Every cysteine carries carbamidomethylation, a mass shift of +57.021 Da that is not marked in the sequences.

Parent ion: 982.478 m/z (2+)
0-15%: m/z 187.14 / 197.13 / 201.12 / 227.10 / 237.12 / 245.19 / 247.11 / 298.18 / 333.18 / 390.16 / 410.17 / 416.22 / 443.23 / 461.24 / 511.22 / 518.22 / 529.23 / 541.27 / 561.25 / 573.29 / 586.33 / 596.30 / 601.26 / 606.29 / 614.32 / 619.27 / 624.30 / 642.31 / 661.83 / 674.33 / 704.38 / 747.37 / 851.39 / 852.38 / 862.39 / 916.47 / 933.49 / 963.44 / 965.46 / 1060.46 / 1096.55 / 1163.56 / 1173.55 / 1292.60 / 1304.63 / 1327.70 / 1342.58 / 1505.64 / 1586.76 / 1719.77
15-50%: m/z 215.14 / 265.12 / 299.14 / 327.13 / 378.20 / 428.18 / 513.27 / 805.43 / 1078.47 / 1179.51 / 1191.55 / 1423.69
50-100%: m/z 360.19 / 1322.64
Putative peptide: LTYYTPEYQTKDTDIL
Estimated confidence: confident
Not ruled out: n/a
Cleavage: one end was not made by the enzyme | Order not fixed by the main ion series: L1-T2, P6-E7, K11-D14
Identified fragments: 187.14 a2, 197.13 b2-H2O, 215.14 b2, 227.10 internal PE, 237.12 internal TY-CO, 245.19 y2, 247.11 internal TY-H2O, 265.12 internal TY, 299.14 internal YY-CO, 327.13 internal YY, 360.19 b3-H2O, 378.20 b3, 390.16 internal PEY, 410.17 internal TYY-H2O, 428.18 internal TYY, 513.27 a4, 518.22 internal PEYQ, 529.23 internal TYYT, 541.27 b4, 614.32 a5, 619.27 internal PEYQT, 624.30 b5-H2O, 642.31 b5, 661.83 y11++, 704.38 y6, 747.37 internal PEYQTK, 805.43 y7, 851.39 b14-H2O++, 916.47 y8-NH3, 933.49 y8, 1096.55 y9, 1304.63 y11-H2O, 1322.64 y11, 1423.69 y12, 1586.76 y13, 1719.77 b14

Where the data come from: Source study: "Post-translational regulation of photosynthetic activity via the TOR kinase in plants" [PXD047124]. This sample is of Nicotiana benthamiana origin. Recorded for this sample: material: leaf; treatment: AZD-8055 (TOR inhibitor); dose: 10 µM. Proteolytic enzyme: trypsin. Acquisition details: instrument Q Exactive, fragmentation HCD.